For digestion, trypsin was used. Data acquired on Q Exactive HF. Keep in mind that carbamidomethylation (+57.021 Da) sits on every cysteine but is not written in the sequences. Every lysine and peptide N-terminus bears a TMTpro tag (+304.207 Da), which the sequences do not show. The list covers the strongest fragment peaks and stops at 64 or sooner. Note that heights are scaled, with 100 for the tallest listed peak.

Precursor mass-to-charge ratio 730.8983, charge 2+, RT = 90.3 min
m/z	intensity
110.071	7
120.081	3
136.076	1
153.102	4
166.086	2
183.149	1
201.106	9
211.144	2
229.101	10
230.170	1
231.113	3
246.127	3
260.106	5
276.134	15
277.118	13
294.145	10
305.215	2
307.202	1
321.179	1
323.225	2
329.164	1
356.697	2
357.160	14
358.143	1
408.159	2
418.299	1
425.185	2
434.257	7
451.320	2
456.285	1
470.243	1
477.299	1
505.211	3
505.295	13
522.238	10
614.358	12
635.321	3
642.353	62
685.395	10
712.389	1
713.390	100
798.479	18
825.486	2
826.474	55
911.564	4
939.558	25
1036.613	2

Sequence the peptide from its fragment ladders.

With a charge of 2+, the precursor at m/z 730.8983 amounts to 1459.782 Da as a neutral molecule.

y series read C-terminus first; origin at water plus a proton (19.018):
y1 166.086: +147.068 = F
y2 294.145: +128.059 = Q
y3 425.185: +131.040 = M
y4 522.238: +97.053 = P
y5 635.321: +113.083 = L/I
From the final y ion to the full peptide (MH+): 825.47 = a stretch of undetermined residues

Reading the b ions from the N-terminus, with a proton (1.007) as the start:
b1 434.257: +433.250 = E with the terminal +304.21
b2 505.295: +71.038 = A
b3 642.353: +137.058 = H
b4 713.390: +71.037 = A
b5 826.474: +113.084 = L/I
b6 939.558: +113.084 = L/I
b7 1036.613: +97.055 = P
End of the b ladder to MH+ - H2O: 406.17 = a stretch of undetermined residues

This spectrum was matched to EAHAILPMQF, which has a computed mass of 1459.782 Da. These steps cannot tell L from I.

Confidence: 99%
Fragment assignments: {"110.071": "H immonium", "120.081": "F immonium", "166.086": "y1", "183.149": "internal LP-28", "201.106": "internal PM-28", "211.144": "internal LP", "229.101": "internal PM", "260.106": "internal MQ", "276.134": "y2-18", "277.118": "y2-17", "294.145": "y2", "305.215": "tag ion", "357.160": "internal PMQ", "408.159": "y3-17", "425.185": "y3", "434.257": "b1", "470.243": "y8-17^2+", "477.299": "a2", "505.211": "y4-17", "505.295": "b2", "522.238": "y4", "614.358": "a3", "635.321": "y5", "642.353": "b3", "685.395": "a4", "713.390": "b4", "798.479": "a5", "826.474": "b5", "911.564": "a6", "939.558": "b6", "1036.613": "b7"}